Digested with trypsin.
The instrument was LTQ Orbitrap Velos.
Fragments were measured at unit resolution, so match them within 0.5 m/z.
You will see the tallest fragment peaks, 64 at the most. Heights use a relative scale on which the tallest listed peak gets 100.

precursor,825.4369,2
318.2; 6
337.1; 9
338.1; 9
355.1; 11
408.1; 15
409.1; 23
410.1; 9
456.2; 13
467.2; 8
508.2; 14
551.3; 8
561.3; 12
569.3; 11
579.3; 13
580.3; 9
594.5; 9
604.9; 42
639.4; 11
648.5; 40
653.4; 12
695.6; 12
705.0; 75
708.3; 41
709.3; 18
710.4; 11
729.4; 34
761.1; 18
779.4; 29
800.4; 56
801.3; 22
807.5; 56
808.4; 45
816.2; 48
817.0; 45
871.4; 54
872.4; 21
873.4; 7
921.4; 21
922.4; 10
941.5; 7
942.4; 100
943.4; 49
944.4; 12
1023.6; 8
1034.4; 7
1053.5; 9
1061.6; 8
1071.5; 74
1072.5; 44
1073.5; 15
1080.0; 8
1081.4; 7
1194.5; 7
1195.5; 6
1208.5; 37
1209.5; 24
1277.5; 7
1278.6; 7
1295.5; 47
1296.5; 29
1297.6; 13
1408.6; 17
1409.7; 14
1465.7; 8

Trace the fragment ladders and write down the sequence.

The precursor ion at m/z 825.4369 carries charge 2+, so its neutral mass is 1648.859 Da.

y ions read from the C-terminal end; the starting point is water plus a proton (19.018):
y? 456.2: +437.2 = an unread stretch
y? 569.3: +113.1 = L/I
y? 729.4: +160.1 = C(+57.02)
y? 800.4: +71.0 = A
y? 871.4: +71.0 = A
y? 942.4: +71.0 = A
y? 1071.5: +129.1 = E
y? 1208.5: +137.0 = H
y? 1295.5: +87.0 = S
y? 1408.6: +113.1 = L/I
From the last y ion to the intact peptide (MH+): 241.3 = tentatively K/Q + L/I, order unknown

The b ions, taken from the N-terminus, build up from a proton (1.007):
b? 579.3: +578.3 = an unread stretch
b? 708.3: +129.0 = E
b? 779.4: +71.1 = A
b? 921.4: +142.0 = a mass that would fit A + A
b? 1081.4: +160.0 = C(+57.02)
b? 1194.5: +113.1 = L/I
b? 1465.7: +271.2 = tentatively D + R, order unknown
What remains between the final b ion and the whole peptide (MH+, less water)? 166.2 = an unread stretch

Result: [241.3 Da]LSHEAAAC(cam)L[271.2 Da][166.2 Da], incomplete where a mass is shown. Leu and Ile weigh the same, so both are written L.

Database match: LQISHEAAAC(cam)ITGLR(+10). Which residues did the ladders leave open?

241.3 = LQ (calculated 241.143)
271.2 = TGL (calculated 271.153)
166.2 = R(+10) (calculated 166.109)
Its calculated mass is 1648.859 Da, and the precursor gives 1648.859.

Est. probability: 0.99
Annotated peaks: y4 at 456.2, y5 at 569.3, y6 at 729.4, y7 at 800.4, y8 at 871.4, y9 at 942.4, y10 at 1071.5, y11 at 1208.5, y11²⁺ at 604.9, y12 at 1295.5, y13 at 1408.6, y13²⁺ at 705.0, b5 at 579.3, b6 at 708.3, b7 at 779.4, b9 at 921.4, b10 at 1081.4, b11 at 1194.5, b14 at 1465.7, b5-H2O at 561.3, b3-H2O or y3-H2O at 337.1, b3-NH3 or y3-NH3 at 338.1, y3 or b3 at 355.1, y12-H2O²⁺ or b12-H2O²⁺ at 639.4, y12²⁺ or b12²⁺ at 648.5, y10-H2O or a10 at 1053.5, p-H2O²⁺ at 816.2, b6 13C at 709.3, y7 13C at 801.3, y8 13C at 872.4, b9 13C at 922.4, y9 13C at 943.4, y10 13C at 1072.5, b11 13C at 1195.5, y11 13C at 1209.5, y12 13C at 1296.5, y13 13C at 1409.7